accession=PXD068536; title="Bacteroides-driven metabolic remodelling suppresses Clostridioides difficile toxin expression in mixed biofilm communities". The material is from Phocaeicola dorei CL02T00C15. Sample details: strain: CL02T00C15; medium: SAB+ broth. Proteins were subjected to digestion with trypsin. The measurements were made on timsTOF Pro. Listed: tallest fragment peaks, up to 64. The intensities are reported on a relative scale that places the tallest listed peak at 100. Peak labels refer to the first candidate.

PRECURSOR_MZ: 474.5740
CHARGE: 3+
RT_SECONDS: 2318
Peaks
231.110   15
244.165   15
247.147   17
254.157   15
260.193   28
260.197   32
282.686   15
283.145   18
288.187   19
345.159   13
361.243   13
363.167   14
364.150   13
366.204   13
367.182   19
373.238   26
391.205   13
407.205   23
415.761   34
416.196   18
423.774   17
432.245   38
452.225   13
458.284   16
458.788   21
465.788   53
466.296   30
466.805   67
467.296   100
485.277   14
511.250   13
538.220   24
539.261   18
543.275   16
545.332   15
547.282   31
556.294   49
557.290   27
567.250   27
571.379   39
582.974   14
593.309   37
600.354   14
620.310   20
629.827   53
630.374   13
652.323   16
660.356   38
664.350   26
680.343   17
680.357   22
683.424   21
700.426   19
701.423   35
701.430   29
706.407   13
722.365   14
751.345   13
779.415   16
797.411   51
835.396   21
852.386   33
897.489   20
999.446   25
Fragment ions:
260.197 y_2
283.145 a_2
363.167 internal FTN
432.245 y_4
452.225 internal TNVH
545.332 y_5
547.282 y_10-H2O²⁺
556.294 y_10²⁺
629.827 y_11²⁺
660.356 y_6
779.415 y_7-H2O
797.411 y_7
Peptide matches:
* YFTNVHDLGDLK (confidence 0.99)
Formula: C65H96N16O20 | Calculated mass: 1420.6987 Da | Matched intensity: 23% | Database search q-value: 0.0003 | Residues whose order the peaks leave open: T3-V5, G9-D10, L11-K12